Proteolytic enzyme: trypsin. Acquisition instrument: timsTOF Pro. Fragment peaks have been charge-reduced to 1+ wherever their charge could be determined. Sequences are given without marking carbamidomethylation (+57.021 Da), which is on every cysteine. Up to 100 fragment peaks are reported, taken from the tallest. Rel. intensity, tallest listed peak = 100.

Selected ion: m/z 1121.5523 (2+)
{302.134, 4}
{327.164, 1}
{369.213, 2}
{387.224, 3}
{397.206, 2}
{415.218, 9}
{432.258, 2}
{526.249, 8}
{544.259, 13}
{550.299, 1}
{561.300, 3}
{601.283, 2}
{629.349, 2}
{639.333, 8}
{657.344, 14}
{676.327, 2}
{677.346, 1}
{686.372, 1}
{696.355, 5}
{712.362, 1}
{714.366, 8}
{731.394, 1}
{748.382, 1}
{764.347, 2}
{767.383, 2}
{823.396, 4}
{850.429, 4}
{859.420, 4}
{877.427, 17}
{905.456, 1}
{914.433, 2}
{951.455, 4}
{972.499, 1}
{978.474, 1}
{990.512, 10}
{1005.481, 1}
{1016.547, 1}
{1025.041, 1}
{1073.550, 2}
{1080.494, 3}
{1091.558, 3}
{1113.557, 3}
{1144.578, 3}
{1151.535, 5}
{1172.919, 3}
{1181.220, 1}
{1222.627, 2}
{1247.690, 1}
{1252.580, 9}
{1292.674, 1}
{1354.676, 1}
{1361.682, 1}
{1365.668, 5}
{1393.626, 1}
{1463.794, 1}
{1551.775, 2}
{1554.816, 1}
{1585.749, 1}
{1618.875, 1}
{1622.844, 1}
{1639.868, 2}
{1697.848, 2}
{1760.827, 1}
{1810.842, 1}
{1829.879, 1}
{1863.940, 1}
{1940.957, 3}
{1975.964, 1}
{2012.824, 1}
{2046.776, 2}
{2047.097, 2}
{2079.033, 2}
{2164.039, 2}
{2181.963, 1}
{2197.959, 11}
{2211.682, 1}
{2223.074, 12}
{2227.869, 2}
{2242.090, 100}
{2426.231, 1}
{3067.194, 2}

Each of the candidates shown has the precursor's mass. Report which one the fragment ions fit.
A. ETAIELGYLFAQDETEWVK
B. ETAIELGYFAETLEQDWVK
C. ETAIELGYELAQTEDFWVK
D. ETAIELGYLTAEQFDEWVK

(D)
b and y ions that find a matching peak: 15 for A, 12 for B, 13 for C and 21 for D.

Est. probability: 0.99
Assignments:
302.134: b3
387.224: a4
397.206: b4-H2O
415.218: b4
432.258: y3
526.249: b5-H2O
544.259: b5
561.300: y4
629.349: a6
639.333: b6-H2O
657.344: b6
676.327: y5
686.372: a7
696.355: b7-H2O
714.366: b7
823.396: y6
859.420: b8-H2O
877.427: b8
914.433: y15++
951.455: y7
972.499: b9-H2O
990.512: b9
1073.550: b10-H2O
1080.494: y8
1091.558: b10
1144.578: b11-H2O
1151.535: y9
1252.580: y10
1365.668: y11
1585.749: y13
1810.842: b16
1940.957: y16
2242.090: precursor